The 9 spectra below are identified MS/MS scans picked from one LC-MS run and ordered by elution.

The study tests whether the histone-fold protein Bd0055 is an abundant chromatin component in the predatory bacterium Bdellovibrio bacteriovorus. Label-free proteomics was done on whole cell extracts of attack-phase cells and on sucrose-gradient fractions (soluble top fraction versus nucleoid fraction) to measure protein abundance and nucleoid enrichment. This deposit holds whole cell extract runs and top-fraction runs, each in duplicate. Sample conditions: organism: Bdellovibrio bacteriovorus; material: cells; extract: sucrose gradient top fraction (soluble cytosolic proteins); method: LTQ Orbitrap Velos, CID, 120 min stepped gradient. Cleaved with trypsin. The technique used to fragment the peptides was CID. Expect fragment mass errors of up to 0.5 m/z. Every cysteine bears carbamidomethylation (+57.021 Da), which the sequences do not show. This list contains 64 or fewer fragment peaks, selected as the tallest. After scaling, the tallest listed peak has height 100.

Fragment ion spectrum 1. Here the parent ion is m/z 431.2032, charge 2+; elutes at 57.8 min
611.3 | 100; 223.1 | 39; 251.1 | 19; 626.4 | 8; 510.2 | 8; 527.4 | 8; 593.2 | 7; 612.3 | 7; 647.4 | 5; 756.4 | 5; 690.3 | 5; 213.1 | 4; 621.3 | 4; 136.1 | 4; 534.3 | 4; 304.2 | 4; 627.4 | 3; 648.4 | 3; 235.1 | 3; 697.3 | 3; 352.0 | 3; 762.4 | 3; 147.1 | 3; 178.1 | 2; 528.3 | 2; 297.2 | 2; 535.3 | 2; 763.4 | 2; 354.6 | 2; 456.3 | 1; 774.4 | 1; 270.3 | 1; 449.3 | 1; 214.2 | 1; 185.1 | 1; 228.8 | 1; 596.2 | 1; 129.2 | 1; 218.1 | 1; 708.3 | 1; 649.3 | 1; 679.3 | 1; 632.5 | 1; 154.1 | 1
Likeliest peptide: SYTDFTK
Assignment confidence: 0.98
Modified residues: none; Cleavages seen: 3 of 6; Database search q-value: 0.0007; Measured neutral mass: 860.392 Da
What each peak is: 136.1: Y immonium, 147.1: y1, 223.1: a2, 251.1: b2, 352.0: b3, 510.2: y4, 593.2: y5-H2O, 611.3: y5, 612.3: y5 13C, 697.3: b6-H2O, 756.4: y6-H2O

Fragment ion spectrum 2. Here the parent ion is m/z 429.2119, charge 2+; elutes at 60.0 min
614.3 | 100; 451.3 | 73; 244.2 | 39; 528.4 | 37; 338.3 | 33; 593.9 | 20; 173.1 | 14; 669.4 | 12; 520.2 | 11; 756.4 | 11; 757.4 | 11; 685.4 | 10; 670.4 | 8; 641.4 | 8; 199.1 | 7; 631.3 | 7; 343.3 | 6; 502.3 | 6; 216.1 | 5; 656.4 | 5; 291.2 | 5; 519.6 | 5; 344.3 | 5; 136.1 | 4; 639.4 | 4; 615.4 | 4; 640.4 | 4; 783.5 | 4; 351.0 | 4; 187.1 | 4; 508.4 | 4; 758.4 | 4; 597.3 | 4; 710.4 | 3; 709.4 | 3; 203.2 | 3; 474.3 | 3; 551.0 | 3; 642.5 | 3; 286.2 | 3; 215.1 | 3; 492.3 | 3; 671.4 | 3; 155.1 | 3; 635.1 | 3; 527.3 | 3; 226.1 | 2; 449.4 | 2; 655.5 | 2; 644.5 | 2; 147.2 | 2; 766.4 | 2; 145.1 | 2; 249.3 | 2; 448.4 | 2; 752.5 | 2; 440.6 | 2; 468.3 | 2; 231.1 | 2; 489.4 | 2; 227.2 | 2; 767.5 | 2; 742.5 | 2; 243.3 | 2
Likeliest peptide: DGAYIYR
Assignment confidence: 0.99
Modified residues: none; Cleavages seen: 5 of 6; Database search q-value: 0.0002; Measured neutral mass: 856.409 Da
What each peak is: 136.1: Y immonium, 145.1: a2, 155.1: b2-H2O, 173.1: b2, 216.1: a3, 226.1: b3-H2O, 244.2: b3, 338.3: y2, 451.3: y3, 502.3: b5-H2O, 520.2: b5, 597.3: y4-NH3, 614.3: y4, 615.4: y4 13C, 685.4: y5, 742.5: y6

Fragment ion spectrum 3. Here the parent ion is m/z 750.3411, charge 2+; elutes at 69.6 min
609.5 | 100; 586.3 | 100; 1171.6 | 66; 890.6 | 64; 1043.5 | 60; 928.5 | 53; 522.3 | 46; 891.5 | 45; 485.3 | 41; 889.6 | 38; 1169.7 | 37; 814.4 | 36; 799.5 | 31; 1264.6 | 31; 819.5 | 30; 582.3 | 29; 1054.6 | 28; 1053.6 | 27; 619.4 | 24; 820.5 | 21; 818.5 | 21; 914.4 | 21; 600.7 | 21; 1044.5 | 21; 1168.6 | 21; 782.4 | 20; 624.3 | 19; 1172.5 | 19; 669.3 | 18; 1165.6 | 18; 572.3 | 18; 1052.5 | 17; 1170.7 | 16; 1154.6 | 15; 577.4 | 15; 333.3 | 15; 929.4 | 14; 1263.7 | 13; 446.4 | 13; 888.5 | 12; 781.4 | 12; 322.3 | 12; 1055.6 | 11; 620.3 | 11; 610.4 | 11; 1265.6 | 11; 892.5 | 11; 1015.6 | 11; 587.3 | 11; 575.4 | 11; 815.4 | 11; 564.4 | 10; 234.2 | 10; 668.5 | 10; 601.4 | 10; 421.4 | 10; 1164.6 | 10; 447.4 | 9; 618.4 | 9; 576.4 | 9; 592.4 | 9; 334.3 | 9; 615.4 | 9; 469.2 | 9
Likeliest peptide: SLQQDNLDTYM[Oxidation]R
Assignment confidence: 0.99
Modified residues: oxidation on M11; Cleavages seen: 8 of 11; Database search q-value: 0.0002; Measured neutral mass: 1498.668 Da
What each peak is: 322.3: y2, 485.3: y3, 522.3: y8^2, 572.3: b5, 586.3: y4, 587.3: y4 13C, 669.3: b6-NH3, 781.4: b7-H2O, 782.4: b7-NH3, 799.5: b7, 814.4: y6, 815.4: y6 13C, 914.4: b8, 928.5: y7, 929.4: y7 13C, 1015.6: b9, 1043.5: y8, 1044.5: y8 13C, 1154.6: y9-NH3, 1171.6: y9, 1172.5: y9 13C

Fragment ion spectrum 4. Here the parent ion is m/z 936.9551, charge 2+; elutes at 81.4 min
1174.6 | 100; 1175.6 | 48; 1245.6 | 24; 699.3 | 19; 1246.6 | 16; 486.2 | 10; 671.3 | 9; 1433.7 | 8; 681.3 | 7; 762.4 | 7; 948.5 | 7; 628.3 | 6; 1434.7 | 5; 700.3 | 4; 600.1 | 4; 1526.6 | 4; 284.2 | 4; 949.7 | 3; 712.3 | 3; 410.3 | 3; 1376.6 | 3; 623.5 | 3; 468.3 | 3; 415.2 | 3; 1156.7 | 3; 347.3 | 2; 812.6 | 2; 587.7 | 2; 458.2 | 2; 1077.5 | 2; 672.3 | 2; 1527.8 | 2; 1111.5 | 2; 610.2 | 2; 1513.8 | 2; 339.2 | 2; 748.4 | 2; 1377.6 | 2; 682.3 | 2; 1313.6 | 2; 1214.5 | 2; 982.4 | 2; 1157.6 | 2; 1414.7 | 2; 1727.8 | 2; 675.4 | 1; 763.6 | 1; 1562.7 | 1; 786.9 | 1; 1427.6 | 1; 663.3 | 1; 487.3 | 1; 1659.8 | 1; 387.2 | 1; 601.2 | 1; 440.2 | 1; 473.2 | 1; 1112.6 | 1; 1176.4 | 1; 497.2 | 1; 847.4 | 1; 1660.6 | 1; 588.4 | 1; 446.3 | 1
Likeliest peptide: GGVPEGMAPEGESTQVTVK
Assignment confidence: 0.99
Modified residues: none; Cleavages seen: 11 of 18; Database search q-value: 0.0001; Measured neutral mass: 1871.896 Da
What each peak is: 347.3: y3, 446.3: y4, 587.7: y11^2, 600.1: a7, 623.5: y12^2, 628.3: b7, 671.3: a8, 675.4: y6, 681.3: b8-H2O, 682.3: b8-H2O 13C, 699.3: b8, 700.3: b8 13C, 762.4: y7, 763.6: y7 13C, 948.5: y9, 949.7: y9 13C, 982.4: b11, 1077.5: y10, 1156.7: y11-H2O, 1174.6: y11, 1175.6: y11 13C, 1245.6: y12, 1246.6: y12 13C, 1376.6: y13, 1377.6: y13 13C, 1427.6: b15, 1433.7: y14, 1434.7: y14 13C, 1526.6: b16, 1527.8: b16 13C

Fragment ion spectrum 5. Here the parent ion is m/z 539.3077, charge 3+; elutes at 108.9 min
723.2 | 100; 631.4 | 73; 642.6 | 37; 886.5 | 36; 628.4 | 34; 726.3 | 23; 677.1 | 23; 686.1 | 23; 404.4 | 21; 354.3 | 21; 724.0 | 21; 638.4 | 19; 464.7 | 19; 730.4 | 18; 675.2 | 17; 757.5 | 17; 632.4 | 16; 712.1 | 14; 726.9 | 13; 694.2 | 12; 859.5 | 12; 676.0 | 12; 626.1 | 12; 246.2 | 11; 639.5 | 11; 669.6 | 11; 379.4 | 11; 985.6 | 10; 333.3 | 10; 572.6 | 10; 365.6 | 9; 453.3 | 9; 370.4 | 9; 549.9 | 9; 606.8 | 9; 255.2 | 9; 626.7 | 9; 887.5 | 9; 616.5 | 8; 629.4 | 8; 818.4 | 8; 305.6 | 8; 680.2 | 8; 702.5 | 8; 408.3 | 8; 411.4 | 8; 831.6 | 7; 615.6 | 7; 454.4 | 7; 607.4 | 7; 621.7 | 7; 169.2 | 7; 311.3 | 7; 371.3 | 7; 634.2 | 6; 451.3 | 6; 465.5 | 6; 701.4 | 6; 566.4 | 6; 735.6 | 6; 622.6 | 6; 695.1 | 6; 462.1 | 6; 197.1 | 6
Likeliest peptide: RGVTTIEEVLNASVK
Assignment confidence: 0.99
Modified residues: none; Cleavages seen: 9 of 14; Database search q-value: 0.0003; Measured neutral mass: 1614.901 Da
What each peak is: 197.1: b2-NH3, 246.2: y2, 333.3: y3, 370.4: b7-H2O^2, 379.4: b7^2, 404.4: y4, 549.9: b10^2, 606.8: b11^2, 628.4: b6, 629.4: b6 13C, 631.4: y6, 632.4: y6 13C, 642.6: b12^2, 677.1: b13-H2O^2, 686.1: b13^2, 730.4: y7 or y14^2, 735.6: b14^2, 757.5: b7, 859.5: y8, 886.5: b8, 887.5: b8 13C, 985.6: b9

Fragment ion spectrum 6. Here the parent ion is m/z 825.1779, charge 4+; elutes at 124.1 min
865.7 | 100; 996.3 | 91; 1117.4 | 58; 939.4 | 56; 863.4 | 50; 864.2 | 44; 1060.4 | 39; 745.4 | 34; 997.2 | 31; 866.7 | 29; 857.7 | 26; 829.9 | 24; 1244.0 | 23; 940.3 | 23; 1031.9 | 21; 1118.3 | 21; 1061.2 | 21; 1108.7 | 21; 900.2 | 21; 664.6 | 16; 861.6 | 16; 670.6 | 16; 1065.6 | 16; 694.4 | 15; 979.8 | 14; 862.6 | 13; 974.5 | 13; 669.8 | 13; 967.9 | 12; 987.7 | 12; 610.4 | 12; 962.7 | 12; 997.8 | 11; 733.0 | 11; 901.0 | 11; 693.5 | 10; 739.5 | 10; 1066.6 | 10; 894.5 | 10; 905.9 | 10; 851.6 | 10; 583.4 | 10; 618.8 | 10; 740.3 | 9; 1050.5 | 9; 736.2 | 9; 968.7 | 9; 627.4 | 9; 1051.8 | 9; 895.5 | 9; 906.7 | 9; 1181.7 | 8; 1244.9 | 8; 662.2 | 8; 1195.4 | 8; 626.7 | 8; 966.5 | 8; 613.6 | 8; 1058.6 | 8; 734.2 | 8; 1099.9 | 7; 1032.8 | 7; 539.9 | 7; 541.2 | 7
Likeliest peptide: LGPEWQTPGVNGANFIYDINHLAYRPNLK
Assignment confidence: 0.99
Modified residues: none; Cleavages seen: 15 of 28; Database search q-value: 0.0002; Measured neutral mass: 3296.682 Da
What each peak is: 583.4: b5, 613.6: y10^2, 627.4: y5, 745.4: y19^3, 861.6: y7, 863.4: y23^3, 865.7: y14^2, 939.4: y15^2, 966.5: b9, 974.5: y8, 996.3: y16^2, 1031.9: y17^2, 1060.4: y18^2, 1065.6: b10, 1066.6: b10 13C, 1117.4: y19^2, 1195.4: y21^2, 1244.0: y22^2

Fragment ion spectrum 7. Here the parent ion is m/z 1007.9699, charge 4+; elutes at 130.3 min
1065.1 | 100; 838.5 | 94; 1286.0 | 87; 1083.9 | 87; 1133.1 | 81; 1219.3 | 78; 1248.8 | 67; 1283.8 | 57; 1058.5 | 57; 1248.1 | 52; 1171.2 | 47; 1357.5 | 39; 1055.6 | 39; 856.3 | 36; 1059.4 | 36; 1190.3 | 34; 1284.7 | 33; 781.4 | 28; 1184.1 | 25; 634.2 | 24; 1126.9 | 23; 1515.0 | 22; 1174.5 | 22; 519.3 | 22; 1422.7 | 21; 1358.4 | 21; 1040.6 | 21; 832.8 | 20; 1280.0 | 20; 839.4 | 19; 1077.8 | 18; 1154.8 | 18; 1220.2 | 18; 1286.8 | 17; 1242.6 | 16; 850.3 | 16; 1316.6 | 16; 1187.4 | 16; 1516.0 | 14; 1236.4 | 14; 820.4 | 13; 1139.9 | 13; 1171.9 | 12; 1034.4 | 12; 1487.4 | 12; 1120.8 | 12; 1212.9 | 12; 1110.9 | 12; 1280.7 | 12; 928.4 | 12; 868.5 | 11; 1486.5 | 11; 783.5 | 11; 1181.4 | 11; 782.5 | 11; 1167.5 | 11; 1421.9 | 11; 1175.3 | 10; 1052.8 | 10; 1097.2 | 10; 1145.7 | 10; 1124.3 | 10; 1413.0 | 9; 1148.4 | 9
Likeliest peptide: FCDM[Oxidation]LGTWQHLTVPLHQLTAEAFEEGYGFDGSSIR
Assignment confidence: 0.98
Modified residues: oxidation on M4; Cleavages seen: 11 of 34; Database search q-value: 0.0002; Measured neutral mass: 4027.850 Da
What each peak is: 519.3: y5, 634.2: y6, 781.4: y7, 782.5: y7 13C, 820.4: y8-H2O, 832.8: b21^3 or y15^2, 838.5: y8, 839.4: y8 13C, 856.3: b22^3, 1040.6: y10-H2O, 1058.5: y10, 1059.4: y10 13C, 1083.9: b28^3, 1171.2: b30^3, 1187.4: y11, 1212.9: y22^2, 1248.1: b21^2, 1283.8: b22^2, 1316.6: y12, 1357.5: b23^2, 1421.9: b24^2, 1486.5: b25^2, 1515.0: b26^2

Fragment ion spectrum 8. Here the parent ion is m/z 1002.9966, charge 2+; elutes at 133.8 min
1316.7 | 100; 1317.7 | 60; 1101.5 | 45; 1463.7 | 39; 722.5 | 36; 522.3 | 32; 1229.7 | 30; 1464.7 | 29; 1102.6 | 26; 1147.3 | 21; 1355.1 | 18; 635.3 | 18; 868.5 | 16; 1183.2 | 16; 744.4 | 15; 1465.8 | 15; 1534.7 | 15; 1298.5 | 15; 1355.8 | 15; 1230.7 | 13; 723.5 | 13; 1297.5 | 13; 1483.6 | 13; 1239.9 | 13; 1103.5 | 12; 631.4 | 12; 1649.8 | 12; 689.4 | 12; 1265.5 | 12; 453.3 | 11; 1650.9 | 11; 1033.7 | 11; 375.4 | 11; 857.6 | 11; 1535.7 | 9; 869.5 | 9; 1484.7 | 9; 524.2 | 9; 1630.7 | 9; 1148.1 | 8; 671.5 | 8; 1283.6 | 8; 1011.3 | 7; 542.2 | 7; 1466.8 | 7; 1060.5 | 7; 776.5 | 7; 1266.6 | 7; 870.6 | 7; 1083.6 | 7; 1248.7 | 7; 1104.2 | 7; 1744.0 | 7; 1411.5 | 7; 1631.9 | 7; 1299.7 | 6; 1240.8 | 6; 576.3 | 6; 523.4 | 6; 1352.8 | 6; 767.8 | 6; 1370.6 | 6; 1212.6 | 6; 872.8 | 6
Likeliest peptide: EILDAFSQESYSLFLDK
Assignment confidence: 0.99
Modified residues: none; Cleavages seen: 11 of 16; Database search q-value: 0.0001; Measured neutral mass: 2003.979 Da
What each peak is: 375.4: y3, 453.3: b4-H2O, 522.3: y4, 523.4: y4 13C, 524.2: b5-H2O, 542.2: b5, 635.3: y5, 671.5: b6-H2O, 689.4: b6, 722.5: y6, 723.5: y6 13C, 767.8: y13^2, 776.5: b7, 868.5: y7-NH3, 869.5: y7-NH3 13C, 1083.6: y9-H2O, 1101.5: y9, 1102.6: y9 13C, 1212.6: y10-NH3, 1229.7: y10, 1230.7: y10 13C, 1265.5: b11-H2O, 1283.6: b11, 1316.7: y11, 1317.7: y11 13C, 1370.6: b12, 1463.7: y12, 1464.7: y12 13C, 1483.6: b13, 1484.7: b13 13C, 1534.7: y13, 1535.7: y13 13C, 1630.7: b14, 1649.8: y14, 1650.9: y14 13C, 1744.0: b15

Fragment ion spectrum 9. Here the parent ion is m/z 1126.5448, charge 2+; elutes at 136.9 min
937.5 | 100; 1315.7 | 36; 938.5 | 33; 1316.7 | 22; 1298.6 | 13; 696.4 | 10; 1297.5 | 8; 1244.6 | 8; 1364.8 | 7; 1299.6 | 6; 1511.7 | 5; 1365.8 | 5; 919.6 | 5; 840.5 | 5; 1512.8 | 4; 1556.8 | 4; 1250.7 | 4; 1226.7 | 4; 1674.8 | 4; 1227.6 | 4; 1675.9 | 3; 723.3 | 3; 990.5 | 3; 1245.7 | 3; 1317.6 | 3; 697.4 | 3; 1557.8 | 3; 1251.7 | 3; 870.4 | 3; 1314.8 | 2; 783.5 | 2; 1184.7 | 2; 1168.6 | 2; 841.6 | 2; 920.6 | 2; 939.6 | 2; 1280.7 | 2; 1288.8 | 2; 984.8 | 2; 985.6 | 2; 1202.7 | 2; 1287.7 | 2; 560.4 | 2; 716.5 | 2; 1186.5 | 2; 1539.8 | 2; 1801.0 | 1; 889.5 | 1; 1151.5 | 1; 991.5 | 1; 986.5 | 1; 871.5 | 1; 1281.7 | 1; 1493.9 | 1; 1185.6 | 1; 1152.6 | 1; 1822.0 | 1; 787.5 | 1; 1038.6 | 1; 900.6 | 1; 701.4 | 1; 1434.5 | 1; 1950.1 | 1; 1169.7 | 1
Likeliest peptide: ELGMFYFNELAPGSPFFTGK
Assignment confidence: 0.99
Modified residues: none; Cleavages seen: 9 of 19; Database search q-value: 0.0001; Measured neutral mass: 2251.075 Da
What each peak is: 560.4: b5-H2O, 696.4: y6, 697.4: y6 13C, 723.3: b6-H2O, 783.5: y7, 840.5: y8, 841.6: y8 13C, 870.4: b7-H2O, 871.5: b7-H2O 13C, 919.6: y9-H2O, 937.5: y9, 938.5: y9 13C, 990.5: y10-H2O, 1226.7: b10-H2O, 1244.6: b10, 1245.7: b10 13C, 1250.7: y12, 1251.7: y12 13C, 1297.5: b11-H2O, 1298.6: b11-NH3, 1299.6: b11-NH3 13C, 1315.7: b11, 1316.7: b11 13C, 1364.8: y13, 1365.8: y13 13C, 1511.7: y14, 1512.8: y14 13C, 1556.8: b14, 1557.8: b14 13C, 1674.8: y15, 1675.9: y15 13C